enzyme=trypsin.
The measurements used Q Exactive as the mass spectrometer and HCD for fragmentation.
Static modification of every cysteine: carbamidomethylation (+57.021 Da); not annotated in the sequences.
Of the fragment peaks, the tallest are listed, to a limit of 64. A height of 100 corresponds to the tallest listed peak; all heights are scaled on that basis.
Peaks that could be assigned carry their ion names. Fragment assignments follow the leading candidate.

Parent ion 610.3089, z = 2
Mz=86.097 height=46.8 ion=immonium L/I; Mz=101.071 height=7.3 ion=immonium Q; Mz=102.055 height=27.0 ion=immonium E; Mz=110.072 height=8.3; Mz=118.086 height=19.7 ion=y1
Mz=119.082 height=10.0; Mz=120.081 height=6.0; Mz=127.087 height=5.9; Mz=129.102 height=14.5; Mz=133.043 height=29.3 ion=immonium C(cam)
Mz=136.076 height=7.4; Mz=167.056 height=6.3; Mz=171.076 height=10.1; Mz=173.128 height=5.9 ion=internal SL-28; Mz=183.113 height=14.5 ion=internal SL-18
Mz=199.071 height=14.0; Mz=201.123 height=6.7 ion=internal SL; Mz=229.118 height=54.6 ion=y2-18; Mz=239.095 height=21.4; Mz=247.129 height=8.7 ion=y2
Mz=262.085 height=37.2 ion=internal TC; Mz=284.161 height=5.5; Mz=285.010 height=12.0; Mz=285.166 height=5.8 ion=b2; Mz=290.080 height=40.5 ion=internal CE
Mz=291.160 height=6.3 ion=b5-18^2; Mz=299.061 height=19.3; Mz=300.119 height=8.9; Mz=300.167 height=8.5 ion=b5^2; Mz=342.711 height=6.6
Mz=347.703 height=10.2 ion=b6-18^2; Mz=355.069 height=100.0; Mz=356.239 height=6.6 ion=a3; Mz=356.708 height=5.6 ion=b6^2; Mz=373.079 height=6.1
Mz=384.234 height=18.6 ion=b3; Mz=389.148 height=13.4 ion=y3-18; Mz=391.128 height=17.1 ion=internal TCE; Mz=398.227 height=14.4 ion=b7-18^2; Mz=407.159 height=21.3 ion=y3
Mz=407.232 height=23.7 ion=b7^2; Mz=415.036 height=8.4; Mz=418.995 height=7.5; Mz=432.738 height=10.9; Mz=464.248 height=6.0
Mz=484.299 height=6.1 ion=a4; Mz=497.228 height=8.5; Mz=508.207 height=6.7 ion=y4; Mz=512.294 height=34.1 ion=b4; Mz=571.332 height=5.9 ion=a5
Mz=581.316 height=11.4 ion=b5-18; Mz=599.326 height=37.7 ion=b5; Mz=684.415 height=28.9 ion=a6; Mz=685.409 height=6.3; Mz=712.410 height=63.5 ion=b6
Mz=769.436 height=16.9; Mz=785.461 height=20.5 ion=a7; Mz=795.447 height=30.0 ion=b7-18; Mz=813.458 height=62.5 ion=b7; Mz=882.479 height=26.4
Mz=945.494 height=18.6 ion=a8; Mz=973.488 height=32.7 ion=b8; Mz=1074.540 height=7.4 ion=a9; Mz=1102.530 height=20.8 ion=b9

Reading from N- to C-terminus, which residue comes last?
V, that is, valine.

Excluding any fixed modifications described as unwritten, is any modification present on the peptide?
No, nothing to report.

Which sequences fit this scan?
RQVQSLTCEV [very high, 99%]